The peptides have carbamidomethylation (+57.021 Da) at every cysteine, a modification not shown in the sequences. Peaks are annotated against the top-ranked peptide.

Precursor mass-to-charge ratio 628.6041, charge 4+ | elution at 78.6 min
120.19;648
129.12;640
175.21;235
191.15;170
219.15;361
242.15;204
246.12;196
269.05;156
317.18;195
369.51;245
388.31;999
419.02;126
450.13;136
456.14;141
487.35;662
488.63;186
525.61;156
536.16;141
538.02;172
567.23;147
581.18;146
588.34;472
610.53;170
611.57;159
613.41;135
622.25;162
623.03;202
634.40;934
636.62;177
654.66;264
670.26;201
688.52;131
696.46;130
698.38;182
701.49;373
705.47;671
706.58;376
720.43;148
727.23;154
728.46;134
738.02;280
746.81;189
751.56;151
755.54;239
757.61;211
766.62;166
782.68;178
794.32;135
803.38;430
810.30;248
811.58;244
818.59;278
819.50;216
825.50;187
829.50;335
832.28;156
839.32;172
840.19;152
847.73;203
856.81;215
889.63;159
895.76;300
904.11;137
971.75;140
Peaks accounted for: 120.19 = Imm-F, 175.21 = y1, 242.15 = b2, 246.12 = y2, 317.18 = y3, 388.31 = y4, 487.35 = y5, 610.53 = b13-18^2, 634.40 = y6, 705.47 = y7, 706.58 = y7 iso1, 727.23 = b15^2, 755.54 = b16^2, 766.62 = b8, 818.59 = y8, 847.73 = b18^2, 889.63 = y9, 904.11 = b19^2
First choice: LKPGGTLVEPTSGNTGIALAFVAAAR
Probability: 0.99
Mods: none
Chemical formula: C112H187N31O34
Calculated monoisotopic mass: 2510.3857 Da
Mass error: +0.6 ppm
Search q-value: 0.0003
Neutral mass: 2510.387 Da
Order taken from the database: L1-K2, P3-V8, E9-T15

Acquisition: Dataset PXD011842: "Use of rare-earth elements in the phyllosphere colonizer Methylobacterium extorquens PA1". Sample from Methylorubrum extorquens PA1. Conditions of this sample: strain: PA1; material: bacterial cells. The protein sample was treated with trypsin for digestion. Which instrument and fragmentation? Orbitrap Fusion and HCD. Expect fragment mass errors of up to 0.5 m/z.